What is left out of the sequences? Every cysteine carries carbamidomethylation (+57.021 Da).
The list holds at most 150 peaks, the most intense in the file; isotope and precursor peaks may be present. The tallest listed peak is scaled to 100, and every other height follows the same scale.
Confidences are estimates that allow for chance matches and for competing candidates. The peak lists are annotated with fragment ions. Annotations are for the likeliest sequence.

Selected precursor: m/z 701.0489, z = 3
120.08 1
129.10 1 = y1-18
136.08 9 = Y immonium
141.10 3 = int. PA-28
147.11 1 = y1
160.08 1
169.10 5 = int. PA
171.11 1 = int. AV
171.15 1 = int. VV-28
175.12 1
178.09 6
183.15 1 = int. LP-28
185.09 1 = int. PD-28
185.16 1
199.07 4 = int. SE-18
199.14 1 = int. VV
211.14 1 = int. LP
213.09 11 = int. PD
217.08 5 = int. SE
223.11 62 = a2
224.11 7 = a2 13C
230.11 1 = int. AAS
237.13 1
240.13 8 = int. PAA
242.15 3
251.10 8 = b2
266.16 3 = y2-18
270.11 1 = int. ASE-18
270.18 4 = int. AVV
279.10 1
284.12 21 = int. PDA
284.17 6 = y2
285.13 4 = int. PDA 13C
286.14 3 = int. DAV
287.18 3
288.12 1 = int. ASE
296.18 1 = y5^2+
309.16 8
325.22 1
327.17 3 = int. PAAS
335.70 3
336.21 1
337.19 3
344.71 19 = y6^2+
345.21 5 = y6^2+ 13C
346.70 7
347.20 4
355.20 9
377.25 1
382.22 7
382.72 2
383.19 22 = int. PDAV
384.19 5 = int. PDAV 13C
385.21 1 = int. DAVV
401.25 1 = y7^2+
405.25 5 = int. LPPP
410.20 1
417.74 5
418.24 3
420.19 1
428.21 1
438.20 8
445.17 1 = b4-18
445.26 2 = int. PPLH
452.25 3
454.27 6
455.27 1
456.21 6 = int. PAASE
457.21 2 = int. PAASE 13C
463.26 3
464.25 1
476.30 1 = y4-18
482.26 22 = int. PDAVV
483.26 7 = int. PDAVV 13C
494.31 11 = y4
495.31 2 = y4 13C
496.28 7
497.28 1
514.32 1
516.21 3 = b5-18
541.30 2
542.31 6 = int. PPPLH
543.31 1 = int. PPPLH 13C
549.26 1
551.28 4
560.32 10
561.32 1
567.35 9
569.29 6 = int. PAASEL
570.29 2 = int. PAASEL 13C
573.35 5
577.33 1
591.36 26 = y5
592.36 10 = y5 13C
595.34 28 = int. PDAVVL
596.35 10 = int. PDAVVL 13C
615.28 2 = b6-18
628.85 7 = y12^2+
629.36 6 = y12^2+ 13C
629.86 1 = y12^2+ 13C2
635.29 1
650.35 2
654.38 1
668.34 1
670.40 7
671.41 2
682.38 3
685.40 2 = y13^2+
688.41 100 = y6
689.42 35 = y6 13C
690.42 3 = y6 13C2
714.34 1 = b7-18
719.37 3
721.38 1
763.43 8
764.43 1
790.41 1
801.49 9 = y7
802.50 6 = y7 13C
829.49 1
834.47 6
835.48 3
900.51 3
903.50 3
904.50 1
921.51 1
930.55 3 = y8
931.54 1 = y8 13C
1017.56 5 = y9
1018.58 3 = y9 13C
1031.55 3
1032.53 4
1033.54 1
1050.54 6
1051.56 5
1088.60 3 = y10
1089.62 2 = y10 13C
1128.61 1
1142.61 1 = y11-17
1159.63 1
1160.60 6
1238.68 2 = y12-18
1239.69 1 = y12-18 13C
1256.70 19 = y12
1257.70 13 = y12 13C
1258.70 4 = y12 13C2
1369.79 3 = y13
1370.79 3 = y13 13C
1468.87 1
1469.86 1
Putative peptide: SYPDAVVLPAASELPPPLHK (prob. 99%)
Modifications: none
Theoretical neutral mass: 2100.1255 Da
Error: -0.3 ppm
Intensity explained: 74%
Residues whose order the peaks leave open: S1-Y2, P3-V7, P9-A10, P17-L18

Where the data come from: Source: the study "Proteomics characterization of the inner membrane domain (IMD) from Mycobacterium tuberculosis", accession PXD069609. The specimen is from Mycobacterium tuberculosis TBR27. Experimental condition: material: inner membrane domain fraction; medium: Middlebrook 7H9 with OADC. Protease for the digest: trypsin. Run on Q Exactive.